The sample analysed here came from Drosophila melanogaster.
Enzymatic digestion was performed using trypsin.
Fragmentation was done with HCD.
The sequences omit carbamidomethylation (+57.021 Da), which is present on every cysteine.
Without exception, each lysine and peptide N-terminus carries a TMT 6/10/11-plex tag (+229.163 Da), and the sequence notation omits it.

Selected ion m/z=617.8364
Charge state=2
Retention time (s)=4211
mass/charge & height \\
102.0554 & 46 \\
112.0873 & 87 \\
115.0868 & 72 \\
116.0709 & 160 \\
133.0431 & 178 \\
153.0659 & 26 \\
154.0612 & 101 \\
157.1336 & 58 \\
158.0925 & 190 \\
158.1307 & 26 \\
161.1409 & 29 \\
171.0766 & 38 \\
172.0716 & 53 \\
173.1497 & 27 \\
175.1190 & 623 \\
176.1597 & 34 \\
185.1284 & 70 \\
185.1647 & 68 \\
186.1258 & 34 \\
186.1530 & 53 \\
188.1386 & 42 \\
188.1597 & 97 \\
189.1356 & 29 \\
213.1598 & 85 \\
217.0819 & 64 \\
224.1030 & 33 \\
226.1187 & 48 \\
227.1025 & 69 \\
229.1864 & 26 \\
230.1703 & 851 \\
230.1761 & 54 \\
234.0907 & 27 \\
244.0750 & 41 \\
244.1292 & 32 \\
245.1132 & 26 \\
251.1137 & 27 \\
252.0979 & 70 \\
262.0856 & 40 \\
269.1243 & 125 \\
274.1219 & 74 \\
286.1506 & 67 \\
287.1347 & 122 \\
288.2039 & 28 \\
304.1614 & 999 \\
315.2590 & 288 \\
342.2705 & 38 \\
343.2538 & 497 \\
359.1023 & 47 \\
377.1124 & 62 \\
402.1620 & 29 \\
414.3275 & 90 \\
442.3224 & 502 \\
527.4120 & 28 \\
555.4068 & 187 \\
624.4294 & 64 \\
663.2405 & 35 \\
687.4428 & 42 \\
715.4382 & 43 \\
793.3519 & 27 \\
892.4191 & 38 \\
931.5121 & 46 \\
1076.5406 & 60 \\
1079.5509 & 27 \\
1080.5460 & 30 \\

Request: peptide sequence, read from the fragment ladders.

Charge 2+ and m/z 617.8364 put the neutral mass of the precursor at 1233.658 Da.

y series, reading in from the C-terminus, initial value water plus a proton (19.018):
y1 175.1190: +156.1012 = R
y2 304.1614: +129.0424 = E
y? 793.3519: +489.1905 = a gap (residues unknown)
y? 892.4191: +99.0672 = V
Interval from the last y ion to the full peptide (MH+): 342.25 = L/I with the terminal +229.16

b fragments, read from the N-terminus, starting with one proton (1.007):
b1 343.2538: +342.2465 = L/I with the terminal +229.16
b2 442.3224: +99.0686 = V
b3 555.4068: +113.0844 = L/I
b4 715.4382: +160.0314 = C(+57.02)
b6 931.5121: +216.0739 = a gap consistent with D + T, or E + S
Remaining mass between the last b ion and MH+ - H2O: 285.14 = a gap consistent with E + R, or V + W

Partial sequence: LVLC{216.0739}ER. Mass does not tell L from I, so L stands for either.

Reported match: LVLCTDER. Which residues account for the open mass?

216.0739 = TD (calculated 216.075)
Peptide mass: 1233.659 Da (calculated).

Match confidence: confident, 99%
Identified fragments: y1 +R = 175.1190, y2 +E = 304.1614, y6 = 793.3519, y7 +V = 892.4191, b1 +L = 343.2538, b2 +V = 442.3224, b3 +L = 555.4068, b4 +C = 715.4382, b6 +TD = 931.5121, y1-NH3 = 158.0925, y2-H2O = 286.1506, y2-NH3 = 287.1347, y3-NH3 = 402.1620, y5-NH3 = 663.2405, a1 = 315.2590, a2 = 414.3275, a3 = 527.4120, a4 = 687.4428, VL-CO internal = 185.1647, VL internal = 213.1598, TD internal = 217.0819, CT-CO internal = 234.0907, CT-H2O internal = 244.0750, CT internal = 262.0856, LC internal = 274.1219, CTD-H2O internal = 359.1023, CTD internal = 377.1124, immonium E = 102.0554, immonium R-NH3 = 112.0873, immonium C(cam) = 133.0431, tag ion = 230.1703